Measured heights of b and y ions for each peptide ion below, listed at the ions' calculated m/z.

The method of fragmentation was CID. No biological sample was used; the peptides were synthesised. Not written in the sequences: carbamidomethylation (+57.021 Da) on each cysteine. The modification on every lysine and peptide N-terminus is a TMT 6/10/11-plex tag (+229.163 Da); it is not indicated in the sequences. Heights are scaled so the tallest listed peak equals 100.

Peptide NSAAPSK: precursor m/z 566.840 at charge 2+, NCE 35
[316.202, 7] <y4++>
[344.213, 35] <b1+>
[376.276, 23] <y1+>
[395.237, 2] <y6++>
[431.245, 39] <b2+>
[463.308, 9] <y2+>
[502.282, 100] <b3+>
[560.361, 95] <y3+>
[573.319, 49] <b4+>
[631.398, 56] <y4+>
[670.372, 3] <b5+>
[702.435, 36] <y5+>
[757.404, 7] <b6+>
[789.467, 38] <y6+>

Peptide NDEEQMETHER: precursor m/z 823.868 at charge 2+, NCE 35
[304.162, 5] <y2+>
[344.213, 15] <b1+>
[441.220, 12] <y3+>
[459.240, 93] <b2+>
[542.268, 63] <y4+>
[588.283, 31] <b3+>
[594.751, 1] <y9++>
[652.265, 2] <y10++>
[671.311, 14] <y5+>
[672.290, 18] <b9++>
[717.325, 42] <b4+>
[736.812, 37] <b10++>
[802.351, 35] <y6+>
[845.384, 23] <b5+>
[930.410, 35] <y7+>
[976.424, 19] <b6+>
[1059.452, 34] <y8+>
[1105.467, 66] <b7+>
[1188.495, 100] <y9+>
[1206.515, 21] <b8+>
[1303.522, 21] <y10+>
[1343.573, 9] <b9+>
[1472.616, 39] <b10+>

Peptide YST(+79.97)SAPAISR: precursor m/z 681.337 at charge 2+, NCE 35
[262.151, 5] <y2+>
[272.166, 6] <y5++>
[375.235, 7] <y3+>
[393.234, 12] <b1+>
[441.708, 2] <y8++>
[446.272, 3] <y4+>
[480.266, 9] <b2+>
[485.224, 2] <y9++>
[543.325, 60] <y5+>
[614.362, 25] <y6+>
[661.280, 16] <b3+>
[701.394, 100] <y7+>
[748.312, 3] <b4+>
[819.349, 27] <b5+>
[882.408, 1] <y8+>
[969.440, 6] <y9+>
[987.439, 12] <b7+>
[1100.523, 6] <b8+>
[1187.555, 4] <b9+>

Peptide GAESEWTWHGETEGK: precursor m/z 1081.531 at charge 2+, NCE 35
[358.229, 6] <b2+>
[376.276, 4] <y1+>
[433.297, 33] <y2+>
[487.271, 28] <b3+>
[562.340, 5] <y3+>
[574.303, 12] <b4+>
[586.799, 2] <y8++>
[637.322, 2] <y9++>
[657.309, 2] <b9++>
[663.387, 34] <y4+>
[685.820, 3] <b10++>
[703.346, 50] <b5+>
[792.430, 13] <y5+>
[838.399, 8] <y12++>
[849.452, 100] <y6+>
[865.386, 2] <b13++>
[889.425, 46] <b6+>
[893.897, 6] <b14++>
[902.921, 3] <y13++>
[986.510, 95] <y7+>
[990.473, 39] <b7+>
[1172.590, 40] <y8+>
[1176.552, 26] <b8+>
[1273.637, 29] <y9+>
[1313.611, 32] <b9+>
[1370.633, 6] <b10+>
[1459.717, 27] <y10+>
[1499.675, 19] <b11+>
[1588.759, 6] <y11+>
[1600.723, 1] <b12+>
[1675.791, 13] <y12+>
[1729.766, 13] <b13+>
[1786.787, 4] <b14+>
[1804.834, 3] <y13+>

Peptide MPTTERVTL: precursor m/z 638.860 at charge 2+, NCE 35
[233.150, 2] <y2+>
[332.218, 1] <y3+>
[361.211, 41] <b1+>
[458.263, 2] <b2+>
[473.255, 27] <b6++>
[488.319, 14] <y4+>
[522.789, 6] <b7++>
[559.311, 11] <b3+>
[573.313, 14] <b8++>
[617.362, 40] <y5+>
[660.359, 6] <b4+>
[718.409, 2] <y6+>
[789.401, 15] <b5+>
[819.457, 2] <y7+>
[916.510, 100] <y8+>

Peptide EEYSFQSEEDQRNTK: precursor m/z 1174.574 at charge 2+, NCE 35
[359.213, 3] <b1+>
[376.276, 2] <y1+>
[477.323, 3] <y2+>
[488.255, 7] <b2+>
[591.366, 3] <y3+>
[651.319, 6] <b3+>
[738.351, 4] <b4+>
[747.467, 2] <y4+>
[805.902, 3] <y11++>
[849.418, 3] <y12++>
[875.526, 87] <y5+>
[879.394, 2] <b12++>
[885.419, 7] <b5+>
[930.950, 13] <y13++>
[936.416, 1] <b13++>
[986.940, 6] <b14++>
[990.553, 7] <y6+>
[995.471, 14] <y14++>
[1013.478, 12] <b6+>
[1100.510, 5] <b7+>
[1119.596, 15] <y7+>
[1229.552, 9] <b8+>
[1248.638, 3] <y8+>
[1335.670, 11] <y9+>
[1358.595, 12] <b9+>
[1463.729, 4] <y10+>
[1473.622, 100] <b10+>
[1601.680, 2] <b11+>
[1610.797, 5] <y11+>
[1697.829, 7] <y12+>
[1757.782, 2] <b12+>
[1860.893, 5] <y13+>
[1871.824, 1] <b13+>
[1972.872, 4] <b14+>
[1989.935, 3] <y14+>